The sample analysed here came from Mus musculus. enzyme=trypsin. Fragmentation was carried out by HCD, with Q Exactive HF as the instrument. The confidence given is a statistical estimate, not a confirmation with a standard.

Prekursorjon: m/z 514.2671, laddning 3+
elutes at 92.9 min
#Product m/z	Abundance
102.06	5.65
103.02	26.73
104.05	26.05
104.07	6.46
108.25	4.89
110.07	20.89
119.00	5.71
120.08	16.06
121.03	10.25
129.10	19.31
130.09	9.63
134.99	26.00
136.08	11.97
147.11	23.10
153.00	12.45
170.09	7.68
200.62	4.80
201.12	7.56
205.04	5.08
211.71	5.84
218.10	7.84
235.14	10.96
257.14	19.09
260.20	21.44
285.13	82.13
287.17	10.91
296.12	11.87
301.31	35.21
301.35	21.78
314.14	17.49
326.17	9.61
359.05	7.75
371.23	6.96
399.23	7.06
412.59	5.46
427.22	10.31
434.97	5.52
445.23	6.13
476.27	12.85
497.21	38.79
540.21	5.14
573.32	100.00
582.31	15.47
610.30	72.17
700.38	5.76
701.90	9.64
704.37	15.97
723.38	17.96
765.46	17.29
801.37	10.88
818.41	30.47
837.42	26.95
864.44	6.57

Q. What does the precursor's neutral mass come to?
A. Multiplying (m/z − 1.00728) by 3 gives a neutral mass of 1539.779 Da.

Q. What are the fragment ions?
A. 147.11 y1, 260.20 y2, 476.27 y4, 573.32 y5, 287.17 y5(2+), 704.37 y6, 818.41 y7, 285.13 b2, 497.21 b4, 610.30 b5, 723.38 b6, 837.42 b7, 129.10 y1-H2O, 130.09 y1-NH3, 371.23 y3-H2O, 801.37 y7-NH3, 257.14 a2, 582.31 a5, 296.12 internal-PSE-H2O, 314.14 internal-PSE, 326.17 internal-PDI, 427.22 internal-PSEL, 102.06 imm E, 104.05 imm M, 110.07 imm H, 120.08 imm F

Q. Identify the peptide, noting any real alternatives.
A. HFPDILNMPSELK (99%)

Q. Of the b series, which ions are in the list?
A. b2, b4, b5, b6 and b7.

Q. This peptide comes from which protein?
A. Disheveled-associated activator of morphogenesis 2 (Daam2, Q80U19), residues 900 to 912.

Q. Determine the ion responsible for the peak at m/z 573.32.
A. m/z 573.32 = y5; the last 5 residues (PSELK), charge 1+.